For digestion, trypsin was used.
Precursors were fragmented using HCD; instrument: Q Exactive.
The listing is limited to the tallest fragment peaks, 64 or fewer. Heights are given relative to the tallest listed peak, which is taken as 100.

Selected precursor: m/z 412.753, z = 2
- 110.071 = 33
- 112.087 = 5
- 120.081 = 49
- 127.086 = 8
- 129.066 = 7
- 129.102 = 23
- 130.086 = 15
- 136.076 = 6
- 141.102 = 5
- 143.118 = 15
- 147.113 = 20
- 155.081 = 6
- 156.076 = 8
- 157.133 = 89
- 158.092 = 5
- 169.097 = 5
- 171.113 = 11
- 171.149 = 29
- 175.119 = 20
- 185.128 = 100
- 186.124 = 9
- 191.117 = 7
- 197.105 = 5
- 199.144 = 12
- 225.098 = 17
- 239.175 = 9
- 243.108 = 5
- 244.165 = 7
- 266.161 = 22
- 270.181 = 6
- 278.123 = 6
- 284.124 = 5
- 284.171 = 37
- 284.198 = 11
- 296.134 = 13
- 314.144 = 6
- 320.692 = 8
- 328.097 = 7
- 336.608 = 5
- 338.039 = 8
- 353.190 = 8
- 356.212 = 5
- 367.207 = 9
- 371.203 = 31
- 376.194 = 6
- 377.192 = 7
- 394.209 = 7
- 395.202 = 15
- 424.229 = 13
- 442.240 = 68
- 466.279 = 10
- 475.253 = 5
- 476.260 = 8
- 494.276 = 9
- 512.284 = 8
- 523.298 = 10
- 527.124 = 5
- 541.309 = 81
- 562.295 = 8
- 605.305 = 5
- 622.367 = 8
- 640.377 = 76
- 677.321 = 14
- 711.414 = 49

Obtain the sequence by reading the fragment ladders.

The precursor m/z of 412.753 at charge 2+ translates to a neutral mass of 823.491 Da.

y series | from C-terminus | start H2O + H+ (19.018):
y1 147.113: +128.095 = K
y2 284.171: +137.058 = H
y3 371.203: +87.032 = S
y4 442.240: +71.037 = A
y5 541.309: +99.069 = V
y6 640.377: +99.068 = V
y7 711.414: +71.037 = A
Last y ion to MH+: 113.08 = L/I

b ions read from the N-terminal end; the starting point is a proton (1.007):
b2 185.128: +184.121 = a gap that may be A + L/I (this step gives no order)
b3 284.198: +99.070 = V

The peptide matched here is LAVVASHK; its mass is calculated as 823.492 Da. The steps do not tell L from I, so the letters chosen there are not shown by the ladders.

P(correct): 0.99
Peak assignments:
110.07  imm H
129.10  y1-H2O
130.09  y1-NH3
143.12  AV-CO internal
147.11  y1
157.13  a2
171.11  AV internal
171.15  VV-CO internal
185.13  b2
197.11  SH-CO internal
199.14  VV internal
225.10  SH internal
266.16  y2-H2O
270.18  AVV internal
278.12  ASH-H2O internal
284.17  y2
284.20  b3
296.13  ASH internal
320.69  y6(2+)
353.19  y3-H2O
356.21  y7(2+)
371.20  y3
395.20  VASH internal
424.23  y4-H2O
442.24  y4
523.30  y5-H2O
541.31  y5
622.37  y6-H2O
640.38  y6
711.41  y7